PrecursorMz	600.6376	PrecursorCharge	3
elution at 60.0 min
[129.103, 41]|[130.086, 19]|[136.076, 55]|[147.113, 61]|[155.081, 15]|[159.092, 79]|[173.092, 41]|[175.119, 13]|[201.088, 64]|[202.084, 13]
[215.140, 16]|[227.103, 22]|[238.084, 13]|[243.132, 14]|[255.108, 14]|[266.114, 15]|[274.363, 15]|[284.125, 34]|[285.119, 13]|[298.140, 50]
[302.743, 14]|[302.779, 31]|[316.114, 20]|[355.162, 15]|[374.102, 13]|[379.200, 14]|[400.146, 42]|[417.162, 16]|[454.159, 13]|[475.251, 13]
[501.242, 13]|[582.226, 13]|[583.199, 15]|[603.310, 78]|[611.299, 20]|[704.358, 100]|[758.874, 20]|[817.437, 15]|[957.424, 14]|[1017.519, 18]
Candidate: EATAPEAIEAITGAAQEK, fairly confident, 90%
Mods: none | Elemental formula: C76H126N20O30 | Calculated mass: 1798.8949 Da | Error: -2.2 ppm | Backbone bonds with an ion: 7 of 17 | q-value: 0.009 | Protein match: Mitochondrial inner membrane protease ATP23 (Dmel\CG5131, Q9VJD0) | Observed mass: 1798.891 Da
Labelled peaks: y1 at 147.113, y4 at 475.251, y6 at 603.310, y7 at 704.358, y8 at 817.437, y10 at 1017.519, b2 at 201.088, y1-H2O at 129.103, y1-NH3 at 130.086, b3-H2O at 284.125, b4-H2O at 355.162, a2 at 173.092, int. IT at 215.140, int. PE at 227.103, int. IE at 243.132, int. APE at 298.140

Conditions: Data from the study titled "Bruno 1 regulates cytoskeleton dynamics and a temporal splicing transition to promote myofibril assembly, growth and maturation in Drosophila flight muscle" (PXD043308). The material is from Drosophila melanogaster. Recorded for this sample: material: flight muscle. Peptides were generated by digestion with trypsin. Fragmentation was carried out by HCD, with Q Exactive HF as the instrument.